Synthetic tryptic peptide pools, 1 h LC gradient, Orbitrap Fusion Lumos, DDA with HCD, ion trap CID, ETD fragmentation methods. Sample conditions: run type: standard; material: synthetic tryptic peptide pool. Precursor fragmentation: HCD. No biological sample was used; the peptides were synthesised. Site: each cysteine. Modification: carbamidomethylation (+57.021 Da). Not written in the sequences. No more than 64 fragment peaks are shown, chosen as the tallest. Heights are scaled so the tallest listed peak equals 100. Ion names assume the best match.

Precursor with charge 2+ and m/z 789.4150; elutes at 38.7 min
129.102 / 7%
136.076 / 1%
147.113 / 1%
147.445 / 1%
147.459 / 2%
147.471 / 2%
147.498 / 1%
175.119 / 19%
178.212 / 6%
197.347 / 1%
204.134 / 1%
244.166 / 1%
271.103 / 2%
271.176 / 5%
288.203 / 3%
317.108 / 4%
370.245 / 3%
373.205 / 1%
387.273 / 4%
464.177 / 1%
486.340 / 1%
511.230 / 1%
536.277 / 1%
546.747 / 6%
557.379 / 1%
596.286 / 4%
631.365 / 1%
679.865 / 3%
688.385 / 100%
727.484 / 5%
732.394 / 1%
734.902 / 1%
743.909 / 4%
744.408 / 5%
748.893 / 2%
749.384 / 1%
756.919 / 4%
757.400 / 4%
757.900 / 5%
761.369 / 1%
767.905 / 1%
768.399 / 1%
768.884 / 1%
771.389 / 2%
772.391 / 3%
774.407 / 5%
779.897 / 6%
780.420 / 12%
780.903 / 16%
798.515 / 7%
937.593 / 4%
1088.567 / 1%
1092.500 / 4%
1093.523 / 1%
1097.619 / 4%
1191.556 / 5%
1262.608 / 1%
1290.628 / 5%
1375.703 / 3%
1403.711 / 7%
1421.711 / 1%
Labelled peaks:
175.119,y1 +R
288.203,y2 +L
387.273,y3 +V
486.340,y4 +V
557.379,y5 +A
727.484,y7 +GL
798.515,y8 +A
631.365,y11++ +FCR
688.385,y12++ +N
317.108,b3 +SDN
464.177,b4 +F
511.230,b9++
1092.500,b10 +A
546.747,b10++
1191.556,b11 +V
596.286,b11++
1290.628,b12 +V
1403.711,b13 +L
271.176,y2-NH3
370.245,y3-NH3
937.593,y9-NH3
1097.619,y10-NH3
679.865,y12-NH3++
1375.703,a13
780.420,parent-H2O++
780.903,parent-NH3++
Proposed peptides:
  SDNFCRAGLAVVLR - 99%
Mods: only the fixed ones; Theoretical neutral mass: 1576.8144 Da; Cleavages seen: 10 of 13; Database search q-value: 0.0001; Neutral mass: 1576.815 Da; Stretches of unproven order: S1-D2, C5-R6, G8-L9